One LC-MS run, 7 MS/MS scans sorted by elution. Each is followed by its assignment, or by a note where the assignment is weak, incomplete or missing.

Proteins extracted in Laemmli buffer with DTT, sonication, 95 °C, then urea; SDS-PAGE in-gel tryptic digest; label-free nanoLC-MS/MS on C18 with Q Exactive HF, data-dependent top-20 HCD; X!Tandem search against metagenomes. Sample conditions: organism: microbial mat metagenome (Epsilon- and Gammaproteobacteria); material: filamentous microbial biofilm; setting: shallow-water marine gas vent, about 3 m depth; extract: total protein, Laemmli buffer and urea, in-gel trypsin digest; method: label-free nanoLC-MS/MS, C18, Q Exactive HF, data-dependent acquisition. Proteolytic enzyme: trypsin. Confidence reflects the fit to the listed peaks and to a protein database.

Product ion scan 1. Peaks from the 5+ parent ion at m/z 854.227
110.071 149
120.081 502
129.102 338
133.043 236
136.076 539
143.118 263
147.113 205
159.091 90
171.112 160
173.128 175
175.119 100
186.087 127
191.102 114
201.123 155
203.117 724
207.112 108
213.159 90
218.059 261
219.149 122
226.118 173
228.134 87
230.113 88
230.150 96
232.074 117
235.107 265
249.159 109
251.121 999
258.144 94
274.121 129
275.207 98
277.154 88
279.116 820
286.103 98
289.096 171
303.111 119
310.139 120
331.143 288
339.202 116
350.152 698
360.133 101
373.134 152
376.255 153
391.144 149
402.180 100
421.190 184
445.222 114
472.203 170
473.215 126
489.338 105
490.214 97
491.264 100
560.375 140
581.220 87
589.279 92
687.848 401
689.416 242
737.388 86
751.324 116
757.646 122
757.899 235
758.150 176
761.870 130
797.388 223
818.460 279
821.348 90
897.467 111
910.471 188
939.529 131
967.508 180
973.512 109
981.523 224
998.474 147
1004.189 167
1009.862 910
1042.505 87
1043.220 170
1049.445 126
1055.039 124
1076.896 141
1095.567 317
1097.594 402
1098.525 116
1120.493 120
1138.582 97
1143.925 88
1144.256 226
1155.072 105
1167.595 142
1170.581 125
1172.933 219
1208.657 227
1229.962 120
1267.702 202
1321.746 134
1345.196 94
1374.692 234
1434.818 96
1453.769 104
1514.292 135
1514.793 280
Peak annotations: [(147.113, "y1"), (275.207, "y2"), (376.255, "y3"), (489.338, "y4"), (560.375, "y5"), (689.416, "y6"), (818.460, "y7"), (981.523, "y8"), (491.264, "y8^2"), (1095.567, "y9"), (1208.657, "y10"), (1434.818, "y12"), (973.512, "y17^2"), (1345.196, "y23^2"), (1514.292, "y26^2"), (1009.862, "y26^3"), (279.116, "b2"), (350.152, "b3"), (421.190, "b4"), (581.220, "b5"), (751.324, "b7"), (129.102, "y1-H2O"), (251.121, "a2"), (258.144, "int. GLS"), (274.121, "int. MAA"), (289.096, "int. AC[+57.0215]G"), (303.111, "int. AAC[+57.0215]"), (331.143, "int. C[+57.0215]GL"), (339.202, "int. PQL"), (360.133, "int. AAC[+57.0215]G"), (402.180, "int. AC[+57.0215]GL"), (110.071, "imm(H)"), (120.081, "imm(F)"), (133.043, "imm(C(cam))"), (136.076, "imm(Y)"), (1514.793, "y26^2+i")]
Proposed peptide: FMAAC[+57.0215]GLSSDVVPQLH[+15.9949]QTTIFSSHEALLLNYEEALTKK selected as M+2
P(correct): 0.50
Other possibilities: FMAAC[+57.0215]GLSSDVVPQLHQTTIFSSH[+15.9949]EALLLNYEEALTKK selected as M+2 [0.25]; FMAAC[+57.0215]GLSSDVVP[+15.9949]QLHQTTIFSSHEALLLNYEEALTKK selected as M+2 [0.10]
The doubt is over which residue is modified.

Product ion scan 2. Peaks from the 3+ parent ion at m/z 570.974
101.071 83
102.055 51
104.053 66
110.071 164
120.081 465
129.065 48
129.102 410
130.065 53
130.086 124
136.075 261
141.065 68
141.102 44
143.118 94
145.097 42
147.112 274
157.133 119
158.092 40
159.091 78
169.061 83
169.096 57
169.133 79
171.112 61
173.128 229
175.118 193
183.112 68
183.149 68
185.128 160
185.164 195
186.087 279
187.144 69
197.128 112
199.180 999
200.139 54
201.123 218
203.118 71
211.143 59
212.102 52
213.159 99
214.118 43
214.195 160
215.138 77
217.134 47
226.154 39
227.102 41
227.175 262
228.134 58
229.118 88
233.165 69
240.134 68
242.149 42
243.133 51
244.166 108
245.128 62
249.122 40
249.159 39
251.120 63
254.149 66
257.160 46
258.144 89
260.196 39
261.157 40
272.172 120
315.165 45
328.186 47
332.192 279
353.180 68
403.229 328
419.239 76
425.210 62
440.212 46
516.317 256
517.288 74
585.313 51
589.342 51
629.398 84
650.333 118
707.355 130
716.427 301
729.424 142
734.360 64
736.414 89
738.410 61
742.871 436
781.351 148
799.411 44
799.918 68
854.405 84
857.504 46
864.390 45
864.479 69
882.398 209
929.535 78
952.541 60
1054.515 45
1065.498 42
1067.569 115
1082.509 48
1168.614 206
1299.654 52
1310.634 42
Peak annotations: [(147.112, "y1"), (332.192, "y3"), (403.229, "y4"), (516.317, "y5"), (629.398, "y6"), (716.427, "y7"), (1067.569, "y10"), (1168.614, "y11"), (1299.654, "y12"), (650.333, "y12^2"), (707.355, "y13^2"), (742.871, "y14^2"), (799.411, "y15^2"), (227.175, "b2"), (781.351, "b7"), (882.398, "b8"), (1082.509, "b10"), (129.102, "y1-H2O"), (130.086, "y1-NH3"), (257.160, "y2-H2O"), (258.144, "y2-NH3"), (315.165, "y3-NH3"), (734.360, "y14-NH3^2"), (864.390, "b8-H2O"), (1065.498, "b10-NH3"), (199.180, "a2"), (854.405, "a8"), (1054.515, "a10"), (129.065, "int. AG"), (157.133, "int. IA-CO"), (158.092, "int. AN-CO"), (173.128, "int. IS-CO"), (183.112, "int. IS-H2O"), (185.128, "int. IA"), (186.087, "int. AN"), (187.144, "int. TI-CO"), (197.128, "int. TI-H2O"), (201.123, "int. IS"), (215.138, "int. TI"), (242.149, "int. IAG"), (101.071, "imm(Q)"), (104.053, "imm(M)"), (799.918, "y15^2+i")]
Proposed peptide: LIANMTDTISLIAGQK and a sodium ion in place of a proton (+21.982 Da), position not fixed by the fragments
P(correct): 0.90
Other possibilities: none found

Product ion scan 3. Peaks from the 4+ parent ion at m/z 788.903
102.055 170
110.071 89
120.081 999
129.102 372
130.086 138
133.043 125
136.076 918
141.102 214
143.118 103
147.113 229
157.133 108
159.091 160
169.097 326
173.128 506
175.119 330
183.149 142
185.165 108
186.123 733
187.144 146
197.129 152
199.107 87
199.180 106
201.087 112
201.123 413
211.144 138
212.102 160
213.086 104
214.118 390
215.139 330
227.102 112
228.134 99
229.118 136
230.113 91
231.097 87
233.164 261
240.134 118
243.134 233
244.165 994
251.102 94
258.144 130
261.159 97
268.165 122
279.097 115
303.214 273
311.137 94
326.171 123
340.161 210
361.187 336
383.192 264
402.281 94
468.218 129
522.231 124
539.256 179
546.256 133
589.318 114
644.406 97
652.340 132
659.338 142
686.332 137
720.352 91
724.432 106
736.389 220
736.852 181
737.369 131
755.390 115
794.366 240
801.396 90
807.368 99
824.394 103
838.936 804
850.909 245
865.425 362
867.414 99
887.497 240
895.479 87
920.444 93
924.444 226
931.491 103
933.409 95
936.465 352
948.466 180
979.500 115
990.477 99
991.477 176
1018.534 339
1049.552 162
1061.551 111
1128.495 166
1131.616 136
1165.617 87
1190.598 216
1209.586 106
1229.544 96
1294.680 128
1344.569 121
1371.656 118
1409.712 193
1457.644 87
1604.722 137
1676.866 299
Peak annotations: [(147.113, "y1"), (244.165, "y2"), (933.409, "y7"), (1371.656, "y11"), (686.332, "y11^2"), (736.852, "y12^2"), (794.366, "y13^2"), (850.909, "y14^2"), (924.444, "y15^2"), (201.123, "b2"), (801.396, "b7"), (948.466, "b8"), (1061.551, "b9"), (1190.598, "b10"), (652.340, "b11^2"), (129.102, "y1-H2O"), (130.086, "y1-NH3"), (173.128, "a2"), (102.055, "imm(E)"), (120.081, "imm(F)"), (133.043, "imm(C(cam))")]
Proposed peptide: SLVEDKEFIEIFIDTPLEVC[+57.0215]EERDPK selected as M+2
P(correct): 0.90
Other possibilities: none found

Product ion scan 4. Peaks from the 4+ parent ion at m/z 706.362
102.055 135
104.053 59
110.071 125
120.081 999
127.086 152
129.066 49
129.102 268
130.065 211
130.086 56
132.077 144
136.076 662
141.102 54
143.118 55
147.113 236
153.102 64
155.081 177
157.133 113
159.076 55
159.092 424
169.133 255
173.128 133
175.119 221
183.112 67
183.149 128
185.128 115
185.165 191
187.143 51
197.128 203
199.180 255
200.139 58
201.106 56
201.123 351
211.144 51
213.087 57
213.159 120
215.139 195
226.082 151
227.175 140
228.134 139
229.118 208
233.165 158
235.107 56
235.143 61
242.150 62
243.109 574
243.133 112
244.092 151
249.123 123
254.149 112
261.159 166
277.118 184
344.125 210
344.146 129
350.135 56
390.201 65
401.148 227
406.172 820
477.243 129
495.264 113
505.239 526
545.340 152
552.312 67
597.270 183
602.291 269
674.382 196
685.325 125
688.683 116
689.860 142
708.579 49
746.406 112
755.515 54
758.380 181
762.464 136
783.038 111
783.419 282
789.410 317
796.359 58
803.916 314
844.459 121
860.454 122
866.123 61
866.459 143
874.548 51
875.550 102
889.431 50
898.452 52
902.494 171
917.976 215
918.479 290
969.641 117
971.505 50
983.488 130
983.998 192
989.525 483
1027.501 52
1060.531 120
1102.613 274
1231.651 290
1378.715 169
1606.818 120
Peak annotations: [(147.113, "y1"), (545.340, "y4"), (674.382, "y5"), (789.410, "y6"), (902.494, "y7"), (989.525, "y8"), (495.264, "y8^2"), (1102.613, "y9"), (1231.651, "y10"), (1378.715, "y11"), (689.860, "y11^2"), (746.406, "y12^2"), (1606.818, "y13"), (803.916, "y13^2"), (860.454, "y14^2"), (917.976, "y15^2"), (983.488, "y16^2"), (1060.531, "y18^2"), (129.102, "y1-H2O"), (130.086, "y1-NH3"), (971.505, "y8-H2O"), (254.149, "int. PVG"), (344.125, "int. PMD"), (344.146, "int. DID"), (390.201, "int. LFE"), (401.148, "int. GPMD"), (597.270, "int. PVGPMD"), (685.325, "int. PMDIDL"), (102.055, "imm(E)"), (104.053, "imm(M)"), (120.081, "imm(F)"), (136.076, "imm(Y)"), (918.479, "y15^2+i"), (983.998, "y16^2+i")]
Proposed peptide: N[+0.9840]KYVPVGPMDIDLFELSLDEIREK selected as M+1
P(correct): 0.85
Other possibilities: none found

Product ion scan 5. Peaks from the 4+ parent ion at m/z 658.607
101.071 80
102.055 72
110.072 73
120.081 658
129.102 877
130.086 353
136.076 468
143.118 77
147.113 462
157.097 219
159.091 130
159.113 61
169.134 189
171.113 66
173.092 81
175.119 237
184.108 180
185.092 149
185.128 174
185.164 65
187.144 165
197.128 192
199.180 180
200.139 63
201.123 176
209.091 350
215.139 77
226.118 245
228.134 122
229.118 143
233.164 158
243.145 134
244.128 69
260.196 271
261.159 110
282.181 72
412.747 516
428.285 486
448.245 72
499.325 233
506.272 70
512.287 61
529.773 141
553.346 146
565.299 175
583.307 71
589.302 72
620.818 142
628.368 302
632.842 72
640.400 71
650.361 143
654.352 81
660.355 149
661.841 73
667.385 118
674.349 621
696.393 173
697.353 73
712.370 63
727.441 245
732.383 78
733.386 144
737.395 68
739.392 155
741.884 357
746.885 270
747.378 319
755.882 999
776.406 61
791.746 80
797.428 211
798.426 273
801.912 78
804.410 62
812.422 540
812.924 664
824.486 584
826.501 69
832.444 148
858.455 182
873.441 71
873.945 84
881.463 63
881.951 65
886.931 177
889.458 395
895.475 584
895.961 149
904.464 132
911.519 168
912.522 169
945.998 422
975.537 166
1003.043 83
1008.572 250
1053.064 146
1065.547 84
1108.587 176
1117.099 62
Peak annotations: [(147.113, "y1"), (260.196, "y2"), (428.285, "y4"), (499.325, "y5"), (628.368, "y6"), (727.441, "y7"), (824.486, "y8"), (412.747, "y8^2"), (911.519, "y9"), (1008.572, "y10"), (889.458, "y17^2"), (945.998, "y18^2"), (1053.064, "y20^2"), (1117.099, "y21^2"), (243.145, "b2"), (589.302, "b11^2"), (674.349, "b13^2"), (755.882, "b14^2"), (812.422, "b15^2"), (904.464, "b17^2"), (129.102, "y1-H2O"), (130.086, "y1-NH3"), (1108.587, "y21-NH3^2"), (226.118, "b2-NH3"), (746.885, "b14-H2O^2"), (747.378, "b14-NH3^2"), (895.475, "b17-H2O^2"), (895.961, "b17-NH3^2"), (654.352, "precursor-NH3^4"), (143.118, "int. AV-CO"), (157.097, "int. GV"), (169.134, "int. PV-CO"), (171.113, "int. AV"), (185.092, "int. PS"), (185.128, "int. AI"), (187.144, "int. TL-CO"), (197.128, "int. PV"), (200.139, "int. VQ-CO"), (201.123, "int. VE-CO"), (215.139, "int. TL"), (228.134, "int. VQ"), (229.118, "int. VE"), (282.181, "int. PAI"), (565.299, "int. PVEAPA"), (101.071, "imm(Q)"), (102.055, "imm(E)"), (136.076, "imm(Y)"), (812.924, "b15^2+i"), (912.522, "y9+i")]
Proposed peptide: NKGVQTLLDAVVAYLPSPVEAPAIK with a calcium ion in place of two protons (+37.947 Da) (unlocalised)
P(correct): 0.90
Other possibilities: none found

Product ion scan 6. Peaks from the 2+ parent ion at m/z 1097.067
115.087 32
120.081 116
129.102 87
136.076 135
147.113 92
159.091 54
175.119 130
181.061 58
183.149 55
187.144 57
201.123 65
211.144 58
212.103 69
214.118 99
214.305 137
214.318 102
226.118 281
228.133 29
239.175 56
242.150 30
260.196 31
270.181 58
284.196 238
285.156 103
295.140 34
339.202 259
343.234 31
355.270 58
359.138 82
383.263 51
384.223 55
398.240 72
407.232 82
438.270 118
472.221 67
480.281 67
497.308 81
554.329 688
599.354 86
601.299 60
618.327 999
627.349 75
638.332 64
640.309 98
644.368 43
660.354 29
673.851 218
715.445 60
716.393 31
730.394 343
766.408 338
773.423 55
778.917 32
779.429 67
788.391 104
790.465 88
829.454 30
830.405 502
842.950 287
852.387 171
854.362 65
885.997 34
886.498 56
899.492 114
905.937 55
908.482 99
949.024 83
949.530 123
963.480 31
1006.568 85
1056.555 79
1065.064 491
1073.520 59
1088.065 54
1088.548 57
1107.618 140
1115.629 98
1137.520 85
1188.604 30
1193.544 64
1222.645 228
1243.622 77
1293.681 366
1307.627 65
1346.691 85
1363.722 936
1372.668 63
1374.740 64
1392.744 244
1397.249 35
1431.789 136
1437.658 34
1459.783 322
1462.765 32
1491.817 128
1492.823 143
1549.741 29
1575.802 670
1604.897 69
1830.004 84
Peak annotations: [(147.113, "y1"), (260.196, "y2"), (407.232, "y3"), (618.327, "y5"), (830.405, "y7"), (1137.520, "y10"), (1307.627, "y12"), (1549.741, "y14"), (905.937, "y16^2"), (284.196, "b3"), (383.263, "b4"), (497.308, "b5"), (886.498, "b8"), (1363.722, "b13"), (1575.802, "b15"), (129.102, "y1-H2O"), (343.234, "y3-CH4SO"), (554.329, "y5-CH4SO"), (601.299, "y5-NH3"), (766.408, "y7-CH4SO"), (1073.520, "y10-CH4SO"), (1243.622, "y12-CH4SO"), (1372.668, "y13-CH4SO"), (480.281, "b5-NH3"), (627.349, "b6-NH3"), (1346.691, "b13-NH3"), (355.270, "a4"), (1065.064, "precursor-CH4SO^2"), (1088.065, "precursor-H2O^2"), (1088.548, "precursor-NH3^2"), (228.133, "int. GIG"), (270.181, "int. GLV"), (359.138, "int. PNM[+15.9949]"), (384.223, "int. GLVN"), (472.221, "int. PNM[+15.9949]I"), (120.081, "imm(F)")]
Proposed peptide: IGLVNFLEGIGIDPDPNM[+15.9949]IK with a sodium ion in place of a proton (+21.982 Da); the site is not settled
P(correct): 0.90
Other possibilities: none found

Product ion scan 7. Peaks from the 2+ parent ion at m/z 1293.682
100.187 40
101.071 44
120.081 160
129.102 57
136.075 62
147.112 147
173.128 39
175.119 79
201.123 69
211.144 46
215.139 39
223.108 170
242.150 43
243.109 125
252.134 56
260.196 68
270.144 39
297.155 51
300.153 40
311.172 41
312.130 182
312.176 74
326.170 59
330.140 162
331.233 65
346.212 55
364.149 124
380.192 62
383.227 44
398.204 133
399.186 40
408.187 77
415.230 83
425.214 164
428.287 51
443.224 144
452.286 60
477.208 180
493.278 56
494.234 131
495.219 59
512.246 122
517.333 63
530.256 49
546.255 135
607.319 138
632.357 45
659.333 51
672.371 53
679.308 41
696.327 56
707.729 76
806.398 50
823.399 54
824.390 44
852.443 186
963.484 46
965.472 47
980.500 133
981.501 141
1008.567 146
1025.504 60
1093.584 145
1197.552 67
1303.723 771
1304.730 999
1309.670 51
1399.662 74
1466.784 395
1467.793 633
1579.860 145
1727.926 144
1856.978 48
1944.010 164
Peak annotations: [(147.112, "y1"), (260.196, "y2"), (331.233, "y3"), (517.333, "y5"), (632.357, "y6"), (852.443, "y8"), (980.500, "y9"), (1093.584, "y10"), (1303.723, "y12"), (1466.784, "y13"), (1579.860, "y14"), (243.109, "b3"), (330.140, "b4"), (443.224, "b5"), (530.256, "b6"), (129.102, "y1-H2O"), (963.484, "y9-NH3"), (312.130, "b4-H2O"), (425.214, "b5-H2O"), (512.246, "b6-H2O"), (415.230, "a5"), (364.149, "int. SEF"), (452.286, "int. PLLQ"), (672.371, "int. PLLQGY"), (101.071, "imm(Q)"), (120.081, "imm(F)"), (136.075, "imm(Y)"), (981.501, "y9+i"), (1304.730, "y12+i"), (1467.793, "y13+i")]
Proposed peptide: GGQSISISEFIYPLLQGYDSVALK selected as M+1
P(correct): 0.99
Other possibilities: none found